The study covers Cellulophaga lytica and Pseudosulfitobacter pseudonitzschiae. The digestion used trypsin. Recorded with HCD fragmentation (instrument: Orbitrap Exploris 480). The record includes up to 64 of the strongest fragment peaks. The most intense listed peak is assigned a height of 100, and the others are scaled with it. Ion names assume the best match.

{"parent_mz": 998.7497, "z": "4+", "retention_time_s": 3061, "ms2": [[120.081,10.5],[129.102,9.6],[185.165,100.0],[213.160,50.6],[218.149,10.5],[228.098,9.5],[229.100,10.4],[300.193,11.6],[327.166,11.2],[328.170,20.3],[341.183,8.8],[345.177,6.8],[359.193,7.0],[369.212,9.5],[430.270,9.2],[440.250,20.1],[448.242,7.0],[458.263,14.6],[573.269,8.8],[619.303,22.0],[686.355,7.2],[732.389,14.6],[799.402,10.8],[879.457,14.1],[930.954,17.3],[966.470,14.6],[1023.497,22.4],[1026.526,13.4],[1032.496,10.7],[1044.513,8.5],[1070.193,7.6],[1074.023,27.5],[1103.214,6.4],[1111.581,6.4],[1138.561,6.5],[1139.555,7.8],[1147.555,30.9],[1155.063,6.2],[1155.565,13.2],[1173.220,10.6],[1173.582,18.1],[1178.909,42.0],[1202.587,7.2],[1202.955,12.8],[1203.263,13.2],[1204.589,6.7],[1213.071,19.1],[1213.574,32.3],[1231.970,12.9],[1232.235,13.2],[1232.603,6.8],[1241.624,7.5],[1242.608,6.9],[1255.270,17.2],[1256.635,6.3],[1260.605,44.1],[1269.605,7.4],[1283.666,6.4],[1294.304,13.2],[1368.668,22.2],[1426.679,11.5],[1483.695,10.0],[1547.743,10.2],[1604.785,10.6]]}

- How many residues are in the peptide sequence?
  Length: 36 residues.

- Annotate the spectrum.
  120.081: imm. F | 129.102: y1-18 | 185.165: a2 | 213.160: b2 | 218.149: y2 | 229.100: int PM | 300.193: b3 | 328.170: int PMV | 345.177: int VSSA | 369.212: b4-18 | 430.270: a5 | 440.250: b5-18 | 448.242: y4 | 458.263: b5 | 619.303: y6 | 686.355: b7 | 732.389: y7 | 879.457: y8 | 930.954: y16^2 | 966.470: y17^2 | 1023.497: y18^2 | 1026.526: y9 | 1074.023: y19^2 | 1138.561: y10-17 | 1139.555: y10-17+i | 1147.555: y20^2 | 1155.565: y10 | 1178.909: y31^3 | 1202.587: y32^3 | 1213.071: y21^2 | 1213.574: y21^2+i | 1256.635: b12 | 1260.605: y34^3 | 1269.605: y22^2 | 1283.666: y11 | 1368.668: y24^2 | 1483.695: y26^2 | 1547.743: y27^2

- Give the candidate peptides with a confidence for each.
  #1 IVSSAPMVIKDDPTLMFTNAGMNQFKEFFLGNTEAK (prob. 99%)